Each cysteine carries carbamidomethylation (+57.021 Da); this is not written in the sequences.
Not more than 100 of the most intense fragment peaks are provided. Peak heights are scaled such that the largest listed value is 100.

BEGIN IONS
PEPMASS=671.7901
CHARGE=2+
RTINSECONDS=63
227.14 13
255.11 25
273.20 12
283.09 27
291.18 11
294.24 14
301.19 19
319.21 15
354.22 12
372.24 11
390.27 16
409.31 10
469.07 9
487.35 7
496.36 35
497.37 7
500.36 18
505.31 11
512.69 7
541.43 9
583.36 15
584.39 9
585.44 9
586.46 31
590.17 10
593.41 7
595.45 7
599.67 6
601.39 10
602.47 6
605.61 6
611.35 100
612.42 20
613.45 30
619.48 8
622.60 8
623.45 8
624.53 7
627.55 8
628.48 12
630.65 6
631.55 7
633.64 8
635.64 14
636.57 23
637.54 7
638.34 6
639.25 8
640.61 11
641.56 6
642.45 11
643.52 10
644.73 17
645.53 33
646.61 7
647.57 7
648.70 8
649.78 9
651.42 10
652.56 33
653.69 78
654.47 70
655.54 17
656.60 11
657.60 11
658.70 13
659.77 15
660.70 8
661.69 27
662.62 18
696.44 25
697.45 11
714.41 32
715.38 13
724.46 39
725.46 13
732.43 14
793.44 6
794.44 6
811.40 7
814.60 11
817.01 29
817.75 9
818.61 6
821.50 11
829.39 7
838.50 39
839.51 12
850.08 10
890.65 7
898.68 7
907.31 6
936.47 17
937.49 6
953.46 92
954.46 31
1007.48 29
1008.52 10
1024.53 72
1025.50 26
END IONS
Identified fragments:
* 611.35 = y5
* 953.46 = y8
* 1024.53 = y9
* 724.46 = y6
* 838.50 = y7
* 496.36 = y4
* 714.41 = b6-H2O
* 954.46 = y8 M+1
* 586.46 = y10^2
* 1007.48 = y9-NH3
* 1025.50 = y9 M+1
* 612.42 = y5 M+1
* 301.19 = b2-H2O
* 936.47 = y8-NH3
* 390.27 = b3
* 319.21 = b2
* 732.43 = b6
* 294.24 = y2
* 725.46 = y6 M+1
* 839.51 = y7 M+1
* 291.18 = a2
* 372.24 = b3-H2O
* 505.31 = b4
* 601.39 = b5-H2O
* 1008.52 = y9-NH3 M+1
* 409.31 = y3
* 497.37 = y4 M+1
* 593.41 = y5-H2O
* 487.35 = b4-H2O
* 829.39 = b7-H2O
* 937.49 = y8-NH3 M+1
Likeliest peptide: (ac)-EFADNLDSDFK
How sure: likely, 75%
Could also be: none
Observed mass: 1341.566 Da

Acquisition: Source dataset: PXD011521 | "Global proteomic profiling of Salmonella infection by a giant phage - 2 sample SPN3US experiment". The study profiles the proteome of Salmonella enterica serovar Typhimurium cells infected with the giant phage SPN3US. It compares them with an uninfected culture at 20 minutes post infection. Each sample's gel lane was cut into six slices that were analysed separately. Digestion enzyme: trypsin. Instrument: LTQ Orbitrap Velos. MS2 resolution: low (0.5 m/z tolerance).